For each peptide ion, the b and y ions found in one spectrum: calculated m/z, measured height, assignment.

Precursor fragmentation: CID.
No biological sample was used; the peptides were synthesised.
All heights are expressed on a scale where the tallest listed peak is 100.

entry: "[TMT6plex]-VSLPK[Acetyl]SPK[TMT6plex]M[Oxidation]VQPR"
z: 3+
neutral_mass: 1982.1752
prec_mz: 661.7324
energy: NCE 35
peakList:
  - [272.172, 14, "y(2)"]
  - [329.239, 28, "b(1)"]
  - [398.760, 9, "b(5)++"]
  - [400.230, 7, "y(3)"]
  - [416.271, 18, "b(2)"]
  - [442.276, 10, "b(6)++"]
  - [490.803, 3, "b(7)++"]
  - [499.299, 8, "y(4)"]
  - [502.300, 5, "y(6)++"]
  - [529.355, 45, "b(3)"]
  - [550.826, 32, "y(7)++"]
  - [594.342, 10, "y(8)++"]
  - [626.407, 13, "b(4)"]
  - [646.334, 10, "y(5)"]
  - [669.431, 9, "b(8)++"]
  - [679.395, 1, "y(9)++"]
  - [727.921, 72, "y(10)++"]
  - [742.949, 15, "b(9)++"]
  - [784.463, 14, "y(11)++"]
  - [792.483, 24, "b(10)++"]
  - [796.513, 79, "b(5)"]
  - [827.979, 78, "y(12)++"]
  - [856.513, 58, "b(11)++"]
  - [883.545, 100, "b(6)"]
  - [905.039, 24, "b(12)++"]
  - [1003.592, 1, "y(6)"]
  - [1100.645, 4, "y(7)"]
  - [1187.677, 3, "y(8)"]

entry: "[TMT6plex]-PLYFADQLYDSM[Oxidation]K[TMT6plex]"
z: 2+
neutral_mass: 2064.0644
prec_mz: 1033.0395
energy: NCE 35
peakList:
  - [376.276, 1, "y(1)"]
  - [440.307, 2, "b(2)"]
  - [603.370, 4, "b(3)"]
  - [610.343, 4, "y(3)"]
  - [750.439, 4, "b(4)"]
  - [821.476, 3, "b(5)"]
  - [888.433, 2, "y(5)"]
  - [936.503, 13, "b(6)"]
  - [1001.518, 100, "y(6)"]
  - [1064.561, 3, "b(7)"]
  - [1129.576, 3, "y(7)"]
  - [1177.646, 3, "b(8)"]
  - [1244.603, 1, "y(8)"]
  - [1315.640, 2, "y(9)"]
  - [1340.709, 2, "b(9)"]
  - [1455.736, 9, "b(10)"]
  - [1462.708, 2, "y(10)"]
  - [1625.772, 1, "y(11)"]

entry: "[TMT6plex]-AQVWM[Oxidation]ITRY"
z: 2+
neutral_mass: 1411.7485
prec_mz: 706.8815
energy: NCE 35
peakList:
  - [301.207, 16, "b(1)"]
  - [338.182, 7, "y(2)"]
  - [429.266, 28, "b(2)"]
  - [439.230, 8, "y(3)"]
  - [443.218, 3, "y(6)++"]
  - [528.334, 32, "b(3)"]
  - [552.314, 16, "y(4)"]
  - [616.345, 100, "b(8)++"]
  - [699.349, 19, "y(5)"]
  - [714.414, 23, "b(4)"]
  - [861.449, 28, "b(5)"]
  - [885.429, 19, "y(6)"]
  - [974.533, 23, "b(6)"]
  - [984.497, 12, "y(7)"]
  - [1075.581, 11, "b(7)"]
  - [1112.556, 23, "y(8)"]

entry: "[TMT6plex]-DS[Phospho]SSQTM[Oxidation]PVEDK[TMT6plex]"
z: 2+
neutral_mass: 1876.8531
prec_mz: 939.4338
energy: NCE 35
peakList:
  - [345.197, 28, "b(1)"]
  - [376.276, 63, "y(1)"]
  - [491.303, 20, "y(2)"]
  - [512.195, 10, "b(2)"]
  - [599.228, 2, "b(3)"]
  - [620.345, 18, "y(3)"]
  - [686.260, 5, "b(4)"]
  - [719.414, 1, "y(4)"]
  - [767.339, 4, "y(11)++"]
  - [814.318, 13, "b(5)"]
  - [816.466, 100, "y(5)"]
  - [915.366, 8, "b(6)"]
  - [963.502, 16, "y(6)"]
  - [1062.401, 13, "b(7)"]
  - [1064.550, 15, "y(7)"]
  - [1159.454, 1, "b(8)"]
  - [1192.608, 5, "y(8)"]
  - [1258.522, 8, "b(9)"]
  - [1279.640, 9, "y(9)"]
  - [1366.672, 23, "y(10)"]
  - [1387.565, 12, "b(10)"]
  - [1502.592, 23, "b(11)"]
  - [1533.671, 11, "y(11)"]

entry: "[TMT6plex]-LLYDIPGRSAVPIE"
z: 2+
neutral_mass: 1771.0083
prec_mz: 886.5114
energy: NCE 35
peakList:
  - [343.254, 10, "b(1)"]
  - [358.197, 7, "y(3)"]
  - [456.338, 11, "b(2)"]
  - [579.348, 5, "b(8)++"]
  - [619.402, 9, "b(3)"]
  - [622.864, 3, "b(9)++"]
  - [658.382, 11, "b(10)++"]
  - [707.916, 32, "b(11)++"]
  - [734.429, 100, "b(4)"]
  - [756.443, 15, "b(12)++"]
  - [771.436, 2, "y(7)"]
  - [812.985, 21, "b(13)++"]
  - [828.457, 8, "y(8)"]
  - [847.513, 28, "b(5)"]
  - [925.510, 41, "y(9)"]
  - [1038.594, 86, "y(10)"]
  - [1153.621, 13, "y(11)"]
  - [1157.688, 1, "b(8)"]
  - [1315.757, 3, "b(10)"]
  - [1316.684, 18, "y(12)"]
  - [1414.826, 29, "b(11)"]
  - [1429.769, 17, "y(13)"]

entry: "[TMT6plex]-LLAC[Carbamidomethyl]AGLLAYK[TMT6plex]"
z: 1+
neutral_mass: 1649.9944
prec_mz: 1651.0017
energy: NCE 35
peakList:
  - [456.338, 1, "b(2)"]
  - [527.375, 9, "b(3)"]
  - [539.339, 12, "y(2)"]
  - [610.376, 20, "y(3)"]
  - [687.406, 17, "b(4)"]
  - [723.460, 14, "y(4)"]
  - [758.443, 19, "b(5)"]
  - [815.465, 49, "b(6)"]
  - [836.544, 5, "y(5)"]
  - [893.566, 20, "y(6)"]
  - [928.549, 76, "b(7)"]
  - [964.603, 14, "y(7)"]
  - [1041.633, 96, "b(8)"]
  - [1112.670, 100, "b(9)"]
  - [1124.634, 21, "y(8)"]
  - [1195.671, 20, "y(9)"]
  - [1275.733, 49, "b(10)"]
  - [1308.755, 22, "y(10)"]

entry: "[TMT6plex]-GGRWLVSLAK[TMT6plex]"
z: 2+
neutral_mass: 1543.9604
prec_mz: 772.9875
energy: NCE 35
peakList:
  - [287.192, 10, "b(1)"]
  - [376.276, 100, "y(1)"]
  - [447.313, 24, "y(2)"]
  - [449.777, 10, "b(6)++"]
  - [493.293, 5, "b(7)++"]
  - [500.314, 29, "b(3)"]
  - [523.334, 5, "y(7)++"]
  - [549.835, 10, "b(8)++"]
  - [560.397, 24, "y(3)"]
  - [585.353, 24, "b(9)++"]
  - [601.385, 14, "y(8)++"]
  - [629.895, 33, "y(9)++"]
  - [647.429, 52, "y(4)"]
  - [686.394, 29, "b(4)"]
  - [746.497, 43, "y(5)"]
  - [799.478, 10, "b(5)"]
  - [859.581, 14, "y(6)"]
  - [898.546, 19, "b(6)"]
  - [985.578, 14, "b(7)"]
  - [1045.661, 48, "y(7)"]
  - [1098.662, 24, "b(8)"]
  - [1169.699, 57, "b(9)"]
  - [1201.762, 5, "y(8)"]

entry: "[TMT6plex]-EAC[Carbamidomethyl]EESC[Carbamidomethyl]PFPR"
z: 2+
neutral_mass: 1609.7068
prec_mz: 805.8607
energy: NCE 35
peakList:
  - [272.172, 5, "y(2)"]
  - [338.665, 1, "y(5)++"]
  - [359.213, 37, "b(1)"]
  - [419.240, 1, "y(3)"]
  - [430.250, 18, "b(2)"]
  - [446.703, 3, "y(7)++"]
  - [511.224, 4, "y(8)++"]
  - [516.293, 32, "y(4)"]
  - [590.281, 26, "b(3)"]
  - [591.239, 3, "y(9)++"]
  - [626.758, 10, "y(10)++"]
  - [676.324, 25, "y(5)"]
  - [719.323, 60, "b(4)"]
  - [763.356, 100, "y(6)"]
  - [848.366, 64, "b(5)"]
  - [892.398, 47, "y(7)"]
  - [935.398, 21, "b(6)"]
  - [1021.441, 23, "y(8)"]
  - [1095.428, 41, "b(7)"]
  - [1181.471, 36, "y(9)"]
  - [1192.481, 3, "b(8)"]
  - [1252.509, 58, "y(10)"]
  - [1339.550, 41, "b(9)"]
  - [1436.602, 16, "b(10)"]

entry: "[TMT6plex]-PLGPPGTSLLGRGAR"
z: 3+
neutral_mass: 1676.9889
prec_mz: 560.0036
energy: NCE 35
peakList:
  - [175.119, 12, "y(1)"]
  - [230.143, 55, "y(4)++"]
  - [246.156, 4, "y(2)"]
  - [258.654, 2, "y(5)++"]
  - [303.178, 8, "y(3)"]
  - [315.196, 12, "y(6)++"]
  - [327.223, 2, "b(1)"]
  - [371.738, 6, "y(7)++"]
  - [415.254, 16, "y(8)++"]
  - [440.307, 24, "b(2)"]
  - [459.279, 29, "y(4)"]
  - [465.778, 12, "y(9)++"]
  - [494.288, 16, "y(10)++"]
  - [497.328, 63, "b(3)"]
  - [516.300, 41, "y(5)"]
  - [542.815, 49, "y(11)++"]
  - [591.341, 39, "y(12)++"]
  - [594.381, 18, "b(4)"]
  - [619.852, 51, "y(13)++"]
  - [629.384, 10, "y(6)"]
  - [676.394, 24, "y(14)++"]
  - [688.417, 25, "b(12)++"]
  - [691.434, 8, "b(5)"]
  - [716.927, 25, "b(13)++"]
  - [742.468, 4, "y(7)"]
  - [748.456, 14, "b(6)"]
  - [752.446, 100, "b(14)++"]
  - [829.500, 4, "y(8)"]
  - [849.503, 6, "b(7)"]
  - [936.535, 10, "b(8)"]
  - [1049.619, 4, "b(9)"]

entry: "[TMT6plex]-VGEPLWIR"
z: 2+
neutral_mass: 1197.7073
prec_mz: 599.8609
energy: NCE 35
peakList:
  - [175.119, 6, "y(1)"]
  - [288.203, 3, "y(2)"]
  - [329.239, 16, "b(1)"]
  - [386.260, 9, "b(2)"]
  - [474.282, 4, "y(3)"]
  - [515.303, 76, "b(3)"]
  - [612.355, 5, "b(4)"]
  - [684.419, 100, "y(5)"]
  - [725.440, 55, "b(5)"]
  - [813.462, 4, "y(6)"]
  - [870.483, 47, "y(7)"]
  - [911.519, 43, "b(6)"]
  - [1024.603, 25, "b(7)"]

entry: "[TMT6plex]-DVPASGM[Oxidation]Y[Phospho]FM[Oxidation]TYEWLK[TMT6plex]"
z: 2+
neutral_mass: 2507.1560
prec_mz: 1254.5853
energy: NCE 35
peakList:
  - [376.276, 26, "y(1)"]
  - [444.266, 100, "b(2)"]
  - [489.360, 21, "y(2)"]
  - [541.318, 8, "b(3)"]
  - [612.355, 38, "b(4)"]
  - [675.439, 46, "y(3)"]
  - [681.852, 8, "y(8)++"]
  - [699.387, 28, "b(5)"]
  - [756.409, 12, "b(6)"]
  - [803.367, 2, "y(9)++"]
  - [804.482, 28, "y(4)"]
  - [876.884, 2, "y(10)++"]
  - [903.444, 9, "b(7)"]
  - [967.545, 22, "y(5)"]
  - [984.430, 6, "y(13)++"]
  - [1032.956, 28, "y(14)++"]
  - [1068.593, 22, "y(6)"]
  - [1082.490, 16, "y(15)++"]
  - [1146.474, 11, "b(8)"]
  - [1215.628, 52, "y(7)"]
  - [1293.542, 7, "b(9)"]
  - [1362.697, 10, "y(8)"]
  - [1440.578, 5, "b(10)"]
  - [1541.625, 3, "b(11)"]
  - [1605.726, 4, "y(9)"]
  - [1704.689, 3, "b(12)"]
  - [1752.762, 5, "y(10)"]
  - [1809.783, 11, "y(11)"]
  - [1833.731, 25, "b(13)"]
  - [1896.815, 9, "y(12)"]
  - [1967.852, 12, "y(13)"]

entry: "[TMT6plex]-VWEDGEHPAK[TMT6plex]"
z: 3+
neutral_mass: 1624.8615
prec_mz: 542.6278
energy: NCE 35
peakList:
  - [272.686, 30, "y(3)++"]
  - [329.239, 6, "b(1)"]
  - [341.216, 28, "y(4)++"]
  - [376.276, 86, "y(1)"]
  - [405.737, 1, "y(5)++"]
  - [434.248, 98, "y(6)++"]
  - [447.313, 37, "y(2)"]
  - [491.761, 26, "y(7)++"]
  - [515.318, 9, "b(2)"]
  - [590.285, 5, "b(8)++"]
  - [625.804, 5, "b(9)++"]
  - [644.361, 16, "b(3)"]
  - [649.322, 8, "y(9)++"]
  - [681.424, 2, "y(4)"]
  - [759.387, 100, "b(4)"]
  - [816.409, 5, "b(5)"]
  - [945.452, 61, "b(6)"]
  - [1082.510, 11, "b(7)"]

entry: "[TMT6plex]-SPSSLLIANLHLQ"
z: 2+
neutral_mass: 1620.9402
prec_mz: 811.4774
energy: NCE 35
peakList:
  - [317.202, 3, "b(1)"]
  - [397.219, 11, "y(3)"]
  - [501.287, 2, "b(3)"]
  - [510.303, 2, "y(4)"]
  - [588.319, 3, "b(4)"]
  - [604.854, 2, "y(11)++"]
  - [624.346, 5, "y(5)"]
  - [653.380, 4, "y(12)++"]
  - [681.901, 100, "b(11)++"]
  - [695.383, 12, "y(6)"]
  - [701.403, 14, "b(5)"]
  - [738.443, 76, "b(12)++"]
  - [814.487, 10, "b(6)"]
  - [921.552, 2, "y(8)"]
  - [927.571, 17, "b(7)"]
  - [998.608, 14, "b(8)"]
  - [1034.636, 3, "y(9)"]
  - [1112.651, 13, "b(9)"]
  - [1121.668, 1, "y(10)"]
  - [1225.735, 35, "b(10)"]
  - [1305.753, 4, "y(12)"]
  - [1362.794, 2, "b(11)"]